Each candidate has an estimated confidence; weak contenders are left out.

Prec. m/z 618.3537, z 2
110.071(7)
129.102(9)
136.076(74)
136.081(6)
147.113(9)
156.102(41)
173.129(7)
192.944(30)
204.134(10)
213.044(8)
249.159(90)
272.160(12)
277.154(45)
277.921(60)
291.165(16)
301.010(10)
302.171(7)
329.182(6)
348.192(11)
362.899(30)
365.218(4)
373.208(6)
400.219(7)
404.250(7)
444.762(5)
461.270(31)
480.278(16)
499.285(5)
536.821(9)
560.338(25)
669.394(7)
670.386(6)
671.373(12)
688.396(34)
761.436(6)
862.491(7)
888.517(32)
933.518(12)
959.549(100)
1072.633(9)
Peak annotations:
* 129.102 = y1-H2O
* 136.076 = imm. Y
* 147.113 = y1
* 204.134 = y2
* 249.159 = a2
* 272.160 = y6-NH3 2+
* 277.154 = b2
* 291.165 = y3
* 329.182 = internal K[+72.0211]Q
* 348.192 = b3
* 400.219 = internal AK[+72.0211]Q
* 404.250 = y4
* 444.762 = y8 2+
* 461.270 = y5
* 480.278 = y9 2+
* 499.285 = internal AK[+72.0211]QV
* 536.821 = y10 2+
* 560.338 = y6
* 670.386 = y7-H2O
* 671.373 = y7-NH3
* 688.396 = y7
* 888.517 = y8
* 959.549 = y9
* 1072.633 = y10
Hits:
1) YLAK[+72.0211]QVGLSGK, highly likely
Calculated monoisotopic mass: 1234.6921 Da
Error: +0.6 ppm
Intensity explained: 70%
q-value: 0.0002
Measured neutral mass: 1234.693 Da
Order taken from the database: none

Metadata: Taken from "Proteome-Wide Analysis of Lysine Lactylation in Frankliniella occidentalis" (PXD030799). Species of origin: Frankliniella sp. BIOUG14947-G11. Recorded for this sample: material: whole insect; extract: anti-lactyllysine immunoaffinity enrichment. Digest: trypsin. Acquisition details: instrument Q Exactive HF, fragmentation HCD.